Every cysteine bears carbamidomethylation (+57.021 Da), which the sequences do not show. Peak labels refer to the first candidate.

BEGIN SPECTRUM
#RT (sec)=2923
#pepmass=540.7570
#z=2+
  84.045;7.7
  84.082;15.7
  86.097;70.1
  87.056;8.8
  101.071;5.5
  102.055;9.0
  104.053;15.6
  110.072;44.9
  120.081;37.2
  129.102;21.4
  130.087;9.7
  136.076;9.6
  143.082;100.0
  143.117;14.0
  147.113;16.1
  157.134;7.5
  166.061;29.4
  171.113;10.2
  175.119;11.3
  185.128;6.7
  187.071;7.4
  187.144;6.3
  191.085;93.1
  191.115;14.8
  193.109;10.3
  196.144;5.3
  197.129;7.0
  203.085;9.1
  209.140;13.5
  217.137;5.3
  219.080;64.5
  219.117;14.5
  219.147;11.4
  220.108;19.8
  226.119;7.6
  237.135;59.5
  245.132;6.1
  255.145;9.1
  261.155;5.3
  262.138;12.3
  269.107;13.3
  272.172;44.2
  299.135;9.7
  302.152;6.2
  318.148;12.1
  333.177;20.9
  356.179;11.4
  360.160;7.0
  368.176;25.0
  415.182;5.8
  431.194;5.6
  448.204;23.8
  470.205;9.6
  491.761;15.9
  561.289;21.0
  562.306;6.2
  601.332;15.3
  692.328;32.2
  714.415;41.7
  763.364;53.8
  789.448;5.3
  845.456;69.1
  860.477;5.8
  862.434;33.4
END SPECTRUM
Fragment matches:
m/z 147.113: y1+
m/z 262.138: y2+
m/z 333.177: y3+
m/z 448.204: y4+
m/z 561.289: y5+
m/z 692.328: y6+
m/z 763.364: y7+
m/z 862.434: y8+
m/z 219.080: b2+
m/z 318.148: b3+
m/z 129.102: y1-H2O+
m/z 130.087: y1-NH3+
m/z 191.085: a2+
m/z 302.152: int MVA
m/z 360.160: int MLD
m/z 415.182: int LDAD
m/z 431.194: int AMLD
m/z 84.082: imm. K-NH3
m/z 86.097: imm. L/I
m/z 104.053: imm. M
Potential peptides: {"SMVAMLDADK": "very high"}
Mods: none
Elemental formula: C44H77N11O16S2
Precursor error: +0.3 ppm
Cleavages seen: 8 of 9
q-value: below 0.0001
From protein: Calpain-A (CalpA, Q11002)
Protein positions: 706-715
Species: Drosophila melanogaster
Order not fixed by the main ion series: S1-M2

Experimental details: Material from Drosophila melanogaster was analysed. Sample details: material: flight muscle. The sample was digested using trypsin. Instrument and fragmentation method: Q Exactive HF, HCD.